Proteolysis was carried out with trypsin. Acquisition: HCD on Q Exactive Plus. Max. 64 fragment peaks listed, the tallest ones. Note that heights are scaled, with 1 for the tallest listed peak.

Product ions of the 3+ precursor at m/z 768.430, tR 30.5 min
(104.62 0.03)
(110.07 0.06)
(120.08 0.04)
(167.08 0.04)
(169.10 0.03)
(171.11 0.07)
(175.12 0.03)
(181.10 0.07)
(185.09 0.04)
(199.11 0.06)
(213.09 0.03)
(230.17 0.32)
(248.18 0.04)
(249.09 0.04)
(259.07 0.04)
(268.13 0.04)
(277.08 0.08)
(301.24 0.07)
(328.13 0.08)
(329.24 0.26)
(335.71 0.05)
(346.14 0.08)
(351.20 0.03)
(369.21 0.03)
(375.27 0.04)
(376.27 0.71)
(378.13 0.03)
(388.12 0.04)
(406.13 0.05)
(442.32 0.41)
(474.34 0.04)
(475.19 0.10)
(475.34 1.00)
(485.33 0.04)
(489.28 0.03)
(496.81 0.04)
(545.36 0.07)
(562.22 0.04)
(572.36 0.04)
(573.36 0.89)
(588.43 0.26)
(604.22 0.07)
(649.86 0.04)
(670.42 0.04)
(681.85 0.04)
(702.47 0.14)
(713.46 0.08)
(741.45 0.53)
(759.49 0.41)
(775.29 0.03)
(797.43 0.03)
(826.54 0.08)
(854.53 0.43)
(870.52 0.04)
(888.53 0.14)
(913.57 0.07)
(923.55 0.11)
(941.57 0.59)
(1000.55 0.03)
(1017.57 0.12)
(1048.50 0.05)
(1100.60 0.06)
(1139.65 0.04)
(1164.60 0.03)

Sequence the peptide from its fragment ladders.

The neutral mass is 2302.268 Da for the 3+ precursor at m/z 768.430.

y series, C-terminal end first, starting from the mass of water plus a proton (19.018):
y1 376.27: +357.25 = K(+229.16)
y2 475.34: +99.07 = V
y3 588.43: +113.09 = L/I
y4 702.47: +114.04 = N
y5 759.49: +57.02 = G
y6 888.53: +129.04 = E
y7 1017.57: +129.04 = E
Spacing between the final y ion and MH+: 1285.71 = a gap, left open

b series, read from the N-terminus, beginning at a proton (1.007):
b1 329.24: +328.23 = V with the terminal +229.16
b2 442.32: +113.08 = L/I
b3 573.36: +131.04 = M
b4 670.42: +97.06 = P
b5 741.45: +71.03 = A
b6 854.53: +113.08 = L/I
b7 941.57: +87.04 = S

From b 941.57, y 1017.57 and the neutral mass: 345.14 = a gap, left open

Combined: [TMT6plex]-VLMPALS[345.14 Da]EEGNLVK[TMT6plex]. These steps give only the mass of each gap. L stands for leucine or isoleucine, which have the same mass.

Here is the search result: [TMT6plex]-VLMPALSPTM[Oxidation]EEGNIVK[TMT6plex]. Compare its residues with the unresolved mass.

PTM[Oxidation] accounts for the 345.14 gap (calc. 345.136).
Its calculated mass is 2302.268 Da, and the precursor gives 2302.268.

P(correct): 99%
Fragment ions: 167.08 -> int. SP-H2O; 169.10 -> int. PA; 171.11 -> int. PT-CO; 181.10 -> int. PT-H2O; 185.09 -> int. SP; 199.11 -> int. PT; 230.17 -> cleaved tag; 249.09 -> int. TM[Oxidation]; 259.07 -> int. M[Oxidation]E-H2O; 277.08 -> int. M[Oxidation]E; 301.24 -> a1; 328.13 -> int. PTM[Oxidation]-H2O; 329.24 -> b1; 346.14 -> int. PTM[Oxidation]; 369.21 -> int. PALS; 376.27 -> y1; 378.13 -> int. TM[Oxidation]E; 388.12 -> int. M[Oxidation]EE-H2O; 406.13 -> int. M[Oxidation]EE; 442.32 -> b2; 475.34 -> y2; 545.36 -> a3; 573.36 -> b3; 588.43 -> y3; 604.22 -> int. PTM[Oxidation]EE; 649.86 -> y10-CH4SO++; 670.42 -> b4; 681.85 -> y10++; 702.47 -> y4; 713.46 -> a5; 741.45 -> b5; 759.49 -> y5; 826.54 -> a6; 854.53 -> b6; 870.52 -> y6-H2O; 888.53 -> y6; 913.57 -> a7; 923.55 -> b7-H2O; 941.57 -> b7; 1000.55 -> y7-NH3; 1017.57 -> y7